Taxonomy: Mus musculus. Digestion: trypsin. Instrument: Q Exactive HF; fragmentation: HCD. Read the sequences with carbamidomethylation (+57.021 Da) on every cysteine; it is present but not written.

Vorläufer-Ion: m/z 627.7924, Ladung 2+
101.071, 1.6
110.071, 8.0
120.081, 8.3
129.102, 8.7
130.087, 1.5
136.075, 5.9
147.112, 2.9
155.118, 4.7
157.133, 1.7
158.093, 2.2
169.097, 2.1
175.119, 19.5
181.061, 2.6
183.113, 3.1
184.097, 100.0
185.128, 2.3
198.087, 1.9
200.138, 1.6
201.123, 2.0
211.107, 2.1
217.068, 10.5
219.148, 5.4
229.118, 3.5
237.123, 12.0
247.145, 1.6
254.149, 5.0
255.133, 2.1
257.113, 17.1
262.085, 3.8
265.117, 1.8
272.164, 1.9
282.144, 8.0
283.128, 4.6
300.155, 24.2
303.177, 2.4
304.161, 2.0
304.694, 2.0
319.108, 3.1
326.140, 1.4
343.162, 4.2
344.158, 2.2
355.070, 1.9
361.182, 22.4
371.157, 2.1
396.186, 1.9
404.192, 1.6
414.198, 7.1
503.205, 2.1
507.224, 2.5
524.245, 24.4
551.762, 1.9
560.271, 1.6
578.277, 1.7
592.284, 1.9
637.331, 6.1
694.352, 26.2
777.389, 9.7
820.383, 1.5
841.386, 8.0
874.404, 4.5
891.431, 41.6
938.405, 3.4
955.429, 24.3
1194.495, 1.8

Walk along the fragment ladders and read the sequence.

A precursor at m/z 627.7924 with charge 2+ means a neutral mass of 1253.570 Da.

From a start of water plus a proton (19.018), the y ions read from the C-terminal end:
y1 175.119: +156.101 = R
y2 304.161: +129.042 = E
y3 361.182: +57.021 = G
y4 524.245: +163.063 = Y
y5 637.331: +113.086 = L/I
y6 694.352: +57.021 = G
y7 841.386: +147.034 = M(+15.99)
y8 955.429: +114.043 = N
The whole peptide (MH+) lies 299.15 above the last y ion, matching a gap that may be L/I + W (this step gives no order)

We read the b series from the N-terminus, starting from a proton (1.007):
b2 300.155: +299.148 = a gap that may be L/I + W (this step gives no order)
b3 414.198: +114.043 = N

Together the steps give [gap 299.148]NM[Oxidation]GLYGER, with each open stretch written as its mass. Each L may be isoleucine.

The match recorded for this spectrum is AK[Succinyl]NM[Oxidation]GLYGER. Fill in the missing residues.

Gap 299.148 -> AK[Succinyl] (299.148)
Whole peptide: calculated 1253.571 Da, measured 1253.570.

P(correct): 0.90
Marked peaks: 136.075 (imm(Y)); 158.093 (y1-NH3); 175.119 (y1); 272.164 (a2); 282.144 (b2-H2O); 283.128 (b2-NH3); 300.155 (b2); 304.161 (y2); 319.108 (int(NM[Oxidation]G)); 344.158 (y3-NH3); 361.182 (y3); 396.186 (b3-H2O); 414.198 (b3); 507.224 (y4-NH3); 524.245 (y4); 637.331 (y5); 694.352 (y6); 777.389 (y7-CH4SO); 841.386 (y7); 891.431 (y8-CH4SO); 938.405 (y8-NH3); 955.429 (y8)